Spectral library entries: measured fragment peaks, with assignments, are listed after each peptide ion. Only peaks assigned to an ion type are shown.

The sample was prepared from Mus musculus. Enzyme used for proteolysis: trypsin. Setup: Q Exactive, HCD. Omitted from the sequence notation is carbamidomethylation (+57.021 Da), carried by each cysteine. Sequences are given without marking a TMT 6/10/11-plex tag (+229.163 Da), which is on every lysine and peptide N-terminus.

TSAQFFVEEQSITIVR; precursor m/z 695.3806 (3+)
101.072 / 3 = imm. Q
102.056 / 3 = imm. E
120.081 / 100 = imm. F
158.093 / 2 = y1-NH3
173.129 / 1 = int SI-CO
175.119 / 16 = y1
187.144 / 2 = int IT-CO
201.124 / 4 = int SI
215.140 / 2 = int IT
219.150 / 4 = int FV-CO
229.119 / 4 = int VE
230.170 / 6 = intact tag
231.098 / 1 = int EE-CO
241.082 / 6 = int EE-H2O
247.144 / 2 = int FV
257.161 / 5 = y2-NH3
259.093 / 2 = int EE
267.149 / 3 = int FF-CO
274.188 / 8 = y2
284.161 / 2 = int SIT-H2O
295.145 / 1 = int FF
302.172 / 2 = int SIT
331.219 / 2 = b1
387.272 / 5 = y3
399.744 / 1 = y7-H2O++
400.240 / 2 = b2-H2O
418.251 / 4 = b2
461.294 / 2 = a3
471.274 / 2 = b3-H2O
488.320 / 15 = y4
489.288 / 11 = b3
589.352 / 5 = a4
601.404 / 5 = y5
617.347 / 43 = b4
688.436 / 10 = y6
736.420 / 5 = a5
764.415 / 28 = b5
799.466 / 1 = y7-NH3
816.495 / 5 = y7
883.488 / 3 = a6
911.483 / 10 = b6
927.528 / 1 = y8-H2O
945.539 / 4 = y8
1010.553 / 2 = b7
1074.584 / 3 = y9
Est. probability: 0.99

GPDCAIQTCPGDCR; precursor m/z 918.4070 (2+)
133.043 / 2 = imm. C(cam)
158.092 / 4 = y1-NH3
175.119 / 14 = y1
230.170 / 54 = intact tag
259.197 / 8 = a1
270.109 / 8 = int PGD
287.192 / 11 = b1
318.123 / 11 = y2-NH3
335.150 / 100 = y2
359.140 / 2 = int TCP
430.139 / 4 = int CPGD
499.271 / 42 = b3
587.225 / 8 = y5-NH3
604.250 / 4 = y5
659.302 / 11 = b4
702.345 / 10 = a5
730.338 / 12 = b5
843.424 / 11 = b6
971.482 / 9 = b7
1337.533 / 4 = y11
Est. probability: 0.99

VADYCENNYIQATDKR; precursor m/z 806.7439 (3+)
112.087 / 3 = imm. R-NH3
133.043 / 5 = imm. C(cam)
136.076 / 26 = imm. Y
175.119 / 15 = y1
230.170 / 100 = intact tag
266.692 / 53 = y2++
301.244 / 17 = a1
329.239 / 18 = b1
400.276 / 9 = b2
474.279 / 4 = y6++
515.304 / 53 = b3
515.350 / 6 = y2-NH3
532.377 / 38 = y2
669.376 / 8 = y9++
678.367 / 18 = b4
748.452 / 3 = y4
810.403 / 5 = a5
819.488 / 6 = y5
838.396 / 11 = b5
930.521 / 7 = y6-NH3
947.550 / 7 = y6
952.463 / 6 = y13++
967.439 / 8 = b6
1060.634 / 6 = y7
1081.488 / 4 = b7
1195.527 / 5 = b8
Est. probability: 0.99

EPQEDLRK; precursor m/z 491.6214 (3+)
102.056 / 3 = imm. E
226.119 / 6 = int PQ
230.170 / 71 = intact tag
258.179 / 4 = y2-NH3++
266.693 / 2 = y2++
270.193 / 6 = int LR
314.721 / 5 = y3-NH3++
323.234 / 100 = y3++
331.218 / 15 = a1
355.161 / 3 = int PQE
359.213 / 37 = b1
376.276 / 26 = y1
380.748 / 3 = y4++
445.270 / 6 = y5++
456.265 / 3 = b2
470.189 / 7 = int PQED
515.351 / 6 = y2-NH3
556.330 / 2 = a3
557.825 / 15 = y7++
584.323 / 5 = b3
628.435 / 3 = y3-NH3
685.372 / 2 = a4
713.367 / 5 = b4
828.394 / 22 = b5
Est. probability: 0.99

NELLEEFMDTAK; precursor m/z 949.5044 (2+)
120.081 / 11 = imm. F
215.139 / 2 = int EL-CO
230.170 / 100 = intact tag
243.134 / 4 = int EL
316.218 / 14 = a1
344.213 / 38 = b1
359.249 / 2 = y1-NH3
376.276 / 48 = y1
445.261 / 38 = a2
447.313 / 19 = y2
473.256 / 88 = b2
548.361 / 57 = y3
558.346 / 13 = a3
586.340 / 53 = b3
663.388 / 12 = y4
671.429 / 5 = a4
682.400 / 2 = b4-NH3
699.423 / 22 = b4
794.428 / 7 = y5
800.473 / 3 = a5
828.466 / 22 = b5
929.515 / 3 = a6
940.492 / 3 = p-H2O++
941.496 / 15 = y6
957.509 / 19 = b6
1052.529 / 3 = y7-H2O
1070.543 / 6 = y7
1076.577 / 2 = a7
1077.586 / 2 = a7 13C
1104.578 / 5 = b7
1105.580 / 5 = b7 13C
1199.582 / 5 = y8
1312.668 / 3 = y9
1313.670 / 4 = y9 13C
1350.648 / 7 = b9
1351.647 / 7 = b9 13C
1425.741 / 2 = y10
1426.753 / 3 = y10 13C
Est. probability: 0.99